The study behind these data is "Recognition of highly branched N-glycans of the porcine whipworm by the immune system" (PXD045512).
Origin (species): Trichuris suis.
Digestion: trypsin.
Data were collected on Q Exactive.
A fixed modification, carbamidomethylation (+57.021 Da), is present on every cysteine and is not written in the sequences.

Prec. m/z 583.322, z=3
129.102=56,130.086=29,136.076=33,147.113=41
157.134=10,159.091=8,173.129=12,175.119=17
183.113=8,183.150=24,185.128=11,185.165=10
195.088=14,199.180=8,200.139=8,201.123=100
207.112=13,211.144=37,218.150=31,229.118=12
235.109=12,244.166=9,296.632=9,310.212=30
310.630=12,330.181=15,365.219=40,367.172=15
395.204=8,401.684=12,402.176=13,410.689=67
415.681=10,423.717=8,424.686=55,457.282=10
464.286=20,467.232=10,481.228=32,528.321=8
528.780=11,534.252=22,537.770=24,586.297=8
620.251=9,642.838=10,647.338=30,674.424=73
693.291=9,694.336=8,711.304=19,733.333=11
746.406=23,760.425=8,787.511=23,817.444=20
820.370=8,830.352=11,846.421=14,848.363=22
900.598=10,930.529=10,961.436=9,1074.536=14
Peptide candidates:
1. DIGHSNSHLLPLVFAK [almost certain]
Chemical formula: C80H126N22O22
Calculated monoisotopic mass: 1746.9417 Da
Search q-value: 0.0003
Fragment matches:
129.102  y1-H2O
130.086  y1-NH3
147.113  y1
183.113  y3 2+
183.150  int. LP-CO
195.088  int. GH
200.139  y2-H2O
201.123  a2
211.144  int. LP
218.150  y2
229.118  b2
310.212  int. PLV
365.219  y3
395.204  int. IGHS
415.681  b8-H2O 2+
424.686  b8 2+
457.282  int. PLVF
464.286  y4
481.228  b9 2+
528.321  int. PLVFA
537.770  b10 2+
586.297  b11 2+
642.838  b12 2+
674.424  y6
693.291  b7-H2O
711.304  b7
760.425  y14 2+
787.511  y7
820.370  a8
830.352  b8-H2O
848.363  b8
900.598  y8
1074.536  b10